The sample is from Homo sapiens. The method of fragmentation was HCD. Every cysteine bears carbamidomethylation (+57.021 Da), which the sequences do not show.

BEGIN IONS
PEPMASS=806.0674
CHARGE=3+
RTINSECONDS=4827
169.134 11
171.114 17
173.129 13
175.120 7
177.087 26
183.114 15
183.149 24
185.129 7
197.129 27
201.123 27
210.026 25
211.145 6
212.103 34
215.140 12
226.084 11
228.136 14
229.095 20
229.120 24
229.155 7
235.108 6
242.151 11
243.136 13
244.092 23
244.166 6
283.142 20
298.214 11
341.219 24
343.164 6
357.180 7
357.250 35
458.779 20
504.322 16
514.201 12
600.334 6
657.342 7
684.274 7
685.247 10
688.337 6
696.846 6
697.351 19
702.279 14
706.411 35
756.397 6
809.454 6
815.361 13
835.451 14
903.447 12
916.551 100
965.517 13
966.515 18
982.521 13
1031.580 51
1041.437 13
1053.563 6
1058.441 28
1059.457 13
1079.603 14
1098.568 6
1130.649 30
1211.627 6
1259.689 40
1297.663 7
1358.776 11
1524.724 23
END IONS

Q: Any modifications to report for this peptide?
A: No.

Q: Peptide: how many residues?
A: It has 22 residues.

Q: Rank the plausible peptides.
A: NNADGTEINEVEVDPITTFPLK
Probability: 99%

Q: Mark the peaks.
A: y8 = 916.551, y9 = 1031.580, y11 = 1259.689, y3 = 357.250, y6 = 706.411, y10 = 1130.649, b10 = 1058.441, int. ADG = 244.092, b2 = 229.095, y8++ = 458.779, y4 = 504.322, b7 = 702.279, b8 = 815.361, y12 = 1358.776, b7-NH3 = 685.247, int. EIN = 357.180, int. NEV = 343.164

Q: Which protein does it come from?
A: Collagen alpha-1(XIV) chain (COL14A1, Q05707), residues 570 to 591.

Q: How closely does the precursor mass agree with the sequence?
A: theoretical_mz=806.0675; error=-0.1 ppm.

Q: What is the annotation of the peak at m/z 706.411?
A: m/z 706.411 is identified as y6, representing the last 6 residues (TTFPLK), charge 1+.